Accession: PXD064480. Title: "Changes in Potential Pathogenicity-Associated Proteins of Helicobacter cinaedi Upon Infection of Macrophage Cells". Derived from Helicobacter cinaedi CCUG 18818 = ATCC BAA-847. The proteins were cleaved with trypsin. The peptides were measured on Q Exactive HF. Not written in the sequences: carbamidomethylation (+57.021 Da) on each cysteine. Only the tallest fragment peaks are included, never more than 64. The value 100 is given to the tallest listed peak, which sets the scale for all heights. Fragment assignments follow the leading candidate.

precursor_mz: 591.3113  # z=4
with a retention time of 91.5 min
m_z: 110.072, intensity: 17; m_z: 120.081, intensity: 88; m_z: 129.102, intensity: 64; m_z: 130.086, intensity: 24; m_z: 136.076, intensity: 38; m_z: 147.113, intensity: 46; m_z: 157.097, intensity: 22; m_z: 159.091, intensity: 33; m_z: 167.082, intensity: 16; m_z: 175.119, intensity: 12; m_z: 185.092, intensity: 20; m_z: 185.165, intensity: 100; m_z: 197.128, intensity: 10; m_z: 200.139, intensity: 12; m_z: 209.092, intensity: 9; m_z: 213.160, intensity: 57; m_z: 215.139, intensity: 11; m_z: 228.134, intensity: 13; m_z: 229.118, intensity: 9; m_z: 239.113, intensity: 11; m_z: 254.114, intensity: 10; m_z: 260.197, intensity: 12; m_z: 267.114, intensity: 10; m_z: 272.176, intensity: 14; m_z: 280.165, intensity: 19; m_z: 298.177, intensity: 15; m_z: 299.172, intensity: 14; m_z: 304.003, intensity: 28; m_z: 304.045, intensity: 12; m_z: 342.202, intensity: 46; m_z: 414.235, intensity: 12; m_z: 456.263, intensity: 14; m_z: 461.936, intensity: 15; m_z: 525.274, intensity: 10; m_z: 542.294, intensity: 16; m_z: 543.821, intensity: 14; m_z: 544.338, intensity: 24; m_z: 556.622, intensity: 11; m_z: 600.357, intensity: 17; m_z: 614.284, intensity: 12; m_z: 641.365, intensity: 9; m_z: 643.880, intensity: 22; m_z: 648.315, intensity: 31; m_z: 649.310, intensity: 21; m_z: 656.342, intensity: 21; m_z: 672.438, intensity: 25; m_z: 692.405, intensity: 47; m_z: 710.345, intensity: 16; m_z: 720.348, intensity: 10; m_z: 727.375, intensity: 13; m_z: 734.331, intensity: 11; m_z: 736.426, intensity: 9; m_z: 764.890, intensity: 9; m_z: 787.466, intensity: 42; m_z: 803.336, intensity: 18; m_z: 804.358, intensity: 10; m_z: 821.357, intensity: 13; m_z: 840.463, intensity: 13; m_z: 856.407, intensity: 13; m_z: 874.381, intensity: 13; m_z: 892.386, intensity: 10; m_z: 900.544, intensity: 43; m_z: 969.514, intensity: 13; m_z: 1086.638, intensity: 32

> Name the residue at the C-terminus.
The residue is lysine (K).

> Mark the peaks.
y1 147.113; y5 544.338; y6 672.438; y7 787.466; y8 900.544; y9 1086.638; y9^2+ 543.821; y10^2+ 600.357; y11^2+ 643.880; y12^2+ 692.405; y12^3+ 461.936; b7 734.331; b8 821.357; b9 892.386; y1-H2O 129.102; y1-NH3 130.086; b8-H2O 803.336; b9-H2O 874.381; internal SP-CO 157.097; internal SP-H2O 167.082; internal SP 185.092; internal LV-CO 185.165; internal LV 213.160; internal ID 229.118; internal TH 239.113; internal PSL-H2O 280.165; internal PSL 298.177; internal GQL 299.172; internal IDKG 414.235; Imm-H 110.072; Imm-F 120.081; Imm-Y 136.076; Imm-W 159.091

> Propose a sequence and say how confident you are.
GGFTHYASASPSLWIDKGQLVK - 0.99

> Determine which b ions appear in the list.
b7, b8 and b9.